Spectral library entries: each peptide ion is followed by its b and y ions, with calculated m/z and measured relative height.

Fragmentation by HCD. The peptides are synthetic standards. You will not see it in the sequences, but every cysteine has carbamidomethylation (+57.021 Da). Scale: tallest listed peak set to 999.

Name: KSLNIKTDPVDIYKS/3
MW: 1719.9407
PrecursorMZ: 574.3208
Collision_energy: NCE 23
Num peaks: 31
106.050 30 y1
216.134 20 b2
234.145 110 y2
329.218 10 b3
342.724 20 b6²⁺
393.248 40 b7²⁺
397.208 40 y3
411.224 330 y7²⁺
443.261 10 b4
450.761 999 b8²⁺
468.737 20 y8²⁺
499.287 20 b9²⁺
510.292 90 y4
519.261 20 y9²⁺
548.822 110 b10²⁺
556.345 140 b5
583.309 40 y10²⁺
606.335 260 b11²⁺
625.319 100 y5
662.877 210 b12²⁺
684.440 40 b6
696.872 20 y12²⁺
724.388 20 y6
744.409 380 b13²⁺
753.414 80 y13²⁺
796.930 340 y14²⁺
808.456 60 b14²⁺
821.440 340 y7
900.515 100 b8
936.467 30 y8
1037.515 40 y9

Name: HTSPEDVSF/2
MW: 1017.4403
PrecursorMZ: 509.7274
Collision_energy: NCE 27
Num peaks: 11
166.086 819 y1
239.114 50 b2
253.118 999 y2
326.146 60 b3
334.138 120 b6²⁺
383.672 40 b7²⁺
427.188 160 b8²⁺
552.241 80 b5
667.268 779 b6
766.337 799 b7
853.369 360 b8

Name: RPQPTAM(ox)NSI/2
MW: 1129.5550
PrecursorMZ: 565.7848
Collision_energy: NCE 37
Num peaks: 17
132.102 130 y1
219.134 240 y2
254.161 340 b2
290.664 30 b5²⁺
326.182 80 b6²⁺
333.177 30 y3
382.220 549 b3
399.700 140 b7²⁺
456.721 30 b8²⁺
479.272 30 b4
500.237 80 b9²⁺
580.320 280 b5
651.357 999 b6
749.350 20 y7
798.393 629 b7
912.436 180 b8
999.468 60 b9

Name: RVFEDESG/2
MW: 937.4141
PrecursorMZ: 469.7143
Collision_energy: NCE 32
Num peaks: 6
163.071 420 y2
256.177 90 b2
403.245 170 b3
532.288 300 b4
647.315 999 b5
776.357 729 b6

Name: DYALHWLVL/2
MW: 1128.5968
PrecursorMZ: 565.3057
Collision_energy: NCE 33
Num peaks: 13
132.102 629 y1
231.170 310 y2
279.098 250 b2
350.135 130 b3
393.682 20 b6²⁺
450.224 20 b7²⁺
463.219 30 b4
600.278 609 b5
667.393 30 y5
786.357 999 b6
851.514 40 y7
899.441 939 b7
998.509 200 b8

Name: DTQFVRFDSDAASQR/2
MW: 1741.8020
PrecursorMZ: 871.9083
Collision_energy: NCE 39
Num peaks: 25
175.119 769 y1
217.082 140 b2
303.178 80 y2
345.140 310 b3
390.210 70 y3
461.247 60 y4
492.209 200 b4
532.284 999 y5
576.773 30 y10²⁺
591.277 40 b5
606.270 30 b10²⁺
647.311 50 y6
699.842 30 y12²⁺
734.343 450 y7
747.378 100 b6
814.395 390 y14²⁺
849.370 160 y8
894.447 80 b7
996.438 300 y9
1009.474 300 b8
1096.506 150 b9
1211.533 519 b10
1282.570 80 b11
1353.607 80 b12
1440.639 30 b13

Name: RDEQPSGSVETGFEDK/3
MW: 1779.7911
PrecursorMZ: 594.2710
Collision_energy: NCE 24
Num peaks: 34
262.140 110 y2
265.122 40 b4²⁺
272.135 20 b2
313.648 60 b5²⁺
348.664 110 y6²⁺
357.164 230 b6²⁺
385.675 30 b7²⁺
391.182 80 y3
401.178 50 b3
413.185 40 y7²⁺
429.191 230 b8²⁺
462.719 100 y8²⁺
478.725 60 b9²⁺
506.235 30 y9²⁺
529.237 919 b4
534.746 60 y10²⁺
538.251 80 y4
543.247 110 b10²⁺
593.770 120 b11²⁺
595.272 420 y5
626.788 290 y12²⁺
696.320 589 y6
713.321 170 b6
760.337 20 b14²⁺
770.343 190 b7
825.362 999 y7
857.375 370 b8
924.431 230 y8
956.443 170 b9
1011.463 100 y9
1068.484 290 y10
1085.486 60 b10
1155.516 50 y11
1252.569 20 y12

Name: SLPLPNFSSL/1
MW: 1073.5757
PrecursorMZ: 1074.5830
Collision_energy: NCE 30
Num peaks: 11
201.123 40 b2
219.134 30 y2
298.176 140 b3
411.260 20 b4
453.234 50 y4
567.277 20 y5
664.330 999 y6
769.424 20 b7
777.414 40 y7
856.456 30 b8
874.467 290 y8

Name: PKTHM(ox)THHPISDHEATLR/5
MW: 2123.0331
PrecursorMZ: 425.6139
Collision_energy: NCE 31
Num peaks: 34
175.119 370 y1
195.129 37 y3²⁺
226.155 148 b2
232.634 74 b4²⁺
288.203 148 y2
327.203 37 b3
329.492 19 b8³⁺
363.698 333 y6²⁺
380.200 389 y10³⁺
389.251 500 y3
421.212 92 y7²⁺
425.205 166 b7²⁺
425.886 130 y11³⁺
460.288 999 y4
464.262 37 b4
464.728 500 y8²⁺
466.891 74 b12³⁺
471.573 55 y12³⁺
493.735 111 b8²⁺
505.255 55 y13³⁺
512.577 19 b13³⁺
521.270 333 y9²⁺
554.267 55 y14³⁺
569.796 407 y10²⁺
589.330 518 y5
599.953 19 y15³⁺
638.326 74 y11²⁺
699.833 92 b12²⁺
726.389 111 y6
841.416 37 y7
849.404 37 b7
928.448 166 y8
1041.532 37 y9
1138.585 19 y10

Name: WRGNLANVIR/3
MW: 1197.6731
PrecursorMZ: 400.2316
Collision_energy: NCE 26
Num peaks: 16
175.119 90 y1
194.139 10 y3²⁺
257.630 20 b4²⁺
288.203 180 y2
314.172 50 b5²⁺
343.188 10 b2
349.690 20 b6²⁺
387.271 180 y3
400.209 30 b3
501.314 999 y4
506.804 10 y9²⁺
514.252 280 b4
572.352 150 y5
627.336 430 b5
698.373 80 b6
812.416 50 b7

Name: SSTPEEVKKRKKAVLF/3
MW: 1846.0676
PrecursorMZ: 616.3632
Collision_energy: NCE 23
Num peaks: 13
166.086 50 y1
175.071 80 b2
276.119 40 b3
279.170 30 y2
559.382 10 y9²⁺
608.916 20 y10²⁺
673.438 30 y11²⁺
737.959 30 y12²⁺
784.960 50 b14²⁺
786.485 999 y13²⁺
837.009 230 y14²⁺
841.502 60 b15²⁺
880.525 30 y15²⁺

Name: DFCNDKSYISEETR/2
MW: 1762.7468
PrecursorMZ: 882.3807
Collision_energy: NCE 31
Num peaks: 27
175.119 120 y1
263.103 140 b2
276.167 390 y2
405.209 130 y3
423.133 200 b3
534.252 90 y4
537.176 60 b4
556.783 70 y9²⁺
614.296 20 y10²⁺
621.284 599 y5
652.203 140 b5
671.318 130 y11²⁺
734.368 350 y6
751.333 719 y12²⁺
780.298 40 b6
824.867 669 y13²⁺
867.330 140 b7
897.431 460 y7
984.463 999 y8
1030.393 70 b8
1112.558 410 y9
1143.478 60 b9
1227.585 230 y10
1230.510 10 b10
1341.628 260 y11
1488.595 40 b12
1501.659 80 y12

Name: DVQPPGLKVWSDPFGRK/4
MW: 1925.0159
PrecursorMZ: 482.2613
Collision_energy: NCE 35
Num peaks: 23
147.113 80 y1
215.103 330 b2
254.156 10 y4²⁺
302.682 999 y5²⁺
343.161 60 b3
360.195 40 y6²⁺
360.235 100 y3
403.711 30 y7²⁺
463.926 20 y12³⁺
496.277 230 y13³⁺
496.751 60 y8²⁺
507.304 160 y4
528.628 380 y14³⁺
546.285 70 y9²⁺
604.357 470 y5
610.333 40 y10²⁺
666.875 10 y11²⁺
695.385 40 y12²⁺
719.383 50 y6
743.912 250 y13²⁺
806.416 70 y7
992.495 60 y8
1091.563 30 y9

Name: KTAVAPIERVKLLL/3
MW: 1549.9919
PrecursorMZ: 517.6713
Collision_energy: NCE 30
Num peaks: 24
132.102 638 y1
230.150 128 b2
245.186 383 y2
284.676 64 b6²⁺
301.187 43 b3
358.270 43 y3
371.271 43 y6²⁺
400.255 85 b4
471.293 234 b5
483.790 43 b9²⁺
533.324 43 b10²⁺
540.861 765 y9²⁺
568.345 43 b6
576.379 680 y10²⁺
597.372 298 b11²⁺
625.913 361 y11²⁺
653.914 510 b12²⁺
661.432 893 y12²⁺
710.456 191 b13²⁺
711.956 999 y13²⁺
870.577 85 y7
1065.641 64 b10
1080.714 553 y9
1151.751 170 y10